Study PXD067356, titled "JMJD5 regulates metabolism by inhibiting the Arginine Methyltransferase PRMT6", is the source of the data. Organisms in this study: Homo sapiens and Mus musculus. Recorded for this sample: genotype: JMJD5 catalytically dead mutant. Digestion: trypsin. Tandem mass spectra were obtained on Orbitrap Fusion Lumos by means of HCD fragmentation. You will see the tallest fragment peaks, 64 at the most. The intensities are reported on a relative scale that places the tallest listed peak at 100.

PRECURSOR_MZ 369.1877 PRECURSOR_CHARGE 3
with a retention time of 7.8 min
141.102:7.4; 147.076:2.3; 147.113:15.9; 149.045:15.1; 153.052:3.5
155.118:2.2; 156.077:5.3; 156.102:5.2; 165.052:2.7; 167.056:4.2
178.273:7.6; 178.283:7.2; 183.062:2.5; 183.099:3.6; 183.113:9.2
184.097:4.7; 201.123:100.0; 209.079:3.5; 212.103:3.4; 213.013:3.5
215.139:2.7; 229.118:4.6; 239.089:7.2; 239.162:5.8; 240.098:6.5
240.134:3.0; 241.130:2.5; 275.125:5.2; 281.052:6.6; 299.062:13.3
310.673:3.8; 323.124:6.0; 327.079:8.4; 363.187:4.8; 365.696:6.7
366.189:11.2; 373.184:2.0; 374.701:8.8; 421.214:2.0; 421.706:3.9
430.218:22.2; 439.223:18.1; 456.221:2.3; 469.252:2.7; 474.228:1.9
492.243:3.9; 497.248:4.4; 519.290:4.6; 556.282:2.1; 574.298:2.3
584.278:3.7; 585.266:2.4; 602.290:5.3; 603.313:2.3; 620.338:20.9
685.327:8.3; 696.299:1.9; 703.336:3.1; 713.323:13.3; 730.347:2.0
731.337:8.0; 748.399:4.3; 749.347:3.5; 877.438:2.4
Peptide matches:
#1 DLEQTRSEK | 99%
Modified residues: none
Molecular formula: C44H76N14O19
Monoisotopic mass: 1104.5411 Da
Error: +0.1 ppm
Matched intensity: 50%
Bonds covered: 6 of 8
Order taken from the database: D1-L2, S7-E8
Annotation: 147.113 y1 +K | 363.187 y3 +SE | 519.290 y4 +R | 620.338 y5 +T | 310.673 y5++ | 748.399 y6 +Q | 374.701 y6++ | 877.438 y7 +E | 439.223 y7++ | 229.118 b2 +DL | 603.313 y5-NH3 | 365.696 y6-H2O++ | 366.189 y6-NH3++ | 430.218 y7-H2O++ | 201.123 a2 | 373.184 internal-RSE | 474.228 internal-TRSE